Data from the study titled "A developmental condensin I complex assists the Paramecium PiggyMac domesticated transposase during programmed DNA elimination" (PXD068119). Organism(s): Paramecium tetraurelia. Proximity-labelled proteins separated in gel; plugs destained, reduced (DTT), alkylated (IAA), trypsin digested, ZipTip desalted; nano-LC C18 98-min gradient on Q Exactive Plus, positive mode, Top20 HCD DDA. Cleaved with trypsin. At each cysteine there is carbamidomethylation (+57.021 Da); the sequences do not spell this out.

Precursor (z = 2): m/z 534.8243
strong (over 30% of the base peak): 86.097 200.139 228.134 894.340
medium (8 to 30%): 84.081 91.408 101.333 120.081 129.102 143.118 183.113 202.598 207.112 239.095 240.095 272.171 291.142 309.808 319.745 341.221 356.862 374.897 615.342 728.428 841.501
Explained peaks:
272.171  y2
615.342  y5
728.428  y6
841.501  y7
228.134  b2
341.221  b3
200.139  a2
86.097  immonium L/I
Assignment: NILITIEPR 0.99
Calculated monoisotopic mass: 1067.6339 Da
Share of listed intensity explained: 51%
Backbone bonds with an ion: 4 of 8
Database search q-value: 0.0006
Measured neutral mass: 1067.634 Da
Residues whose order the peaks leave open: N1-I2, T5-E7, P8-R9